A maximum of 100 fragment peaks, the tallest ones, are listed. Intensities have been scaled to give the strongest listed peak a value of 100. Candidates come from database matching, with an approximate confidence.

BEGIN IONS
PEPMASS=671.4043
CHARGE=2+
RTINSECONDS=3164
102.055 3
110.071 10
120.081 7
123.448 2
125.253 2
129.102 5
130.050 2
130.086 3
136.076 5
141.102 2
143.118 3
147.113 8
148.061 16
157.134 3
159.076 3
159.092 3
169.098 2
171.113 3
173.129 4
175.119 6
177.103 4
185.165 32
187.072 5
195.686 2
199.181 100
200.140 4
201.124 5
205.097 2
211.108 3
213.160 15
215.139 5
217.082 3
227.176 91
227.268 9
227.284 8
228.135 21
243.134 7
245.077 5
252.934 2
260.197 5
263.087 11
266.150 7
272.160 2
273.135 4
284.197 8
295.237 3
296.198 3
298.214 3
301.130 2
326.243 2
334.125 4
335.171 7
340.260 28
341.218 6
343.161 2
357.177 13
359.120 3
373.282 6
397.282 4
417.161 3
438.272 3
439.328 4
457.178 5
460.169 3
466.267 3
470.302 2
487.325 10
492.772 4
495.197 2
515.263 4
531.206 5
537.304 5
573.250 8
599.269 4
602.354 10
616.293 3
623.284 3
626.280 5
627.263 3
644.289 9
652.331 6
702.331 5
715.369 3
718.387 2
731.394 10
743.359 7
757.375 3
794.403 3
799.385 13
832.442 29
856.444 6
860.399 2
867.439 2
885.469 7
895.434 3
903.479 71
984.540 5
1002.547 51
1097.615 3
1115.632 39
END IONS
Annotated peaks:
| m/z | ion |
|---|---|
| 147.113 | y1 +K |
| 260.197 | y2 +L |
| 373.282 | y3 +L |
| 487.325 | y4 +N |
| 602.354 | y5 +D |
| 731.394 | y6 +E |
| 832.442 | y7 +T |
| 903.479 | y8 +A |
| 1002.547 | y9 +V |
| 1115.632 | y10 +I |
| 227.176 | b2 +LI |
| 340.260 | b3 +I |
| 439.328 | b4 +V |
| 129.102 | y1-H2O |
| 130.086 | y1-NH3 |
| 470.302 | y4-NH3 |
| 885.469 | y8-H2O |
| 984.540 | y9-H2O |
| 492.772 | y9-H2O++ |
| 1097.615 | y10-H2O |
| 199.181 | a2 |
| 143.118 | int VA-CO |
| 171.113 | int VA |
| 185.165 | int IV-CO |
| 200.140 | int NL-CO |
| 213.160 | int IV |
| 217.082 | int ED-CO |
| 228.135 | int NL |
| 245.077 | int ED |
| 272.160 | int VAT |
| 284.197 | int IVA |
| 326.243 | int IIV |
| 341.218 | int NLL |
| 343.161 | int DNL |
| 359.120 | int EDN |
| 397.282 | int IIVA |
| 417.161 | int ATED |
| 460.169 | int TEDN |
| 102.055 | immonium E |
Possible sequences:
  LIIVATEDNLLK 0.99
Mods: none; Matched intensity: 68%

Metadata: Proteolysis was carried out with trypsin. Peptide fragmentation: HCD.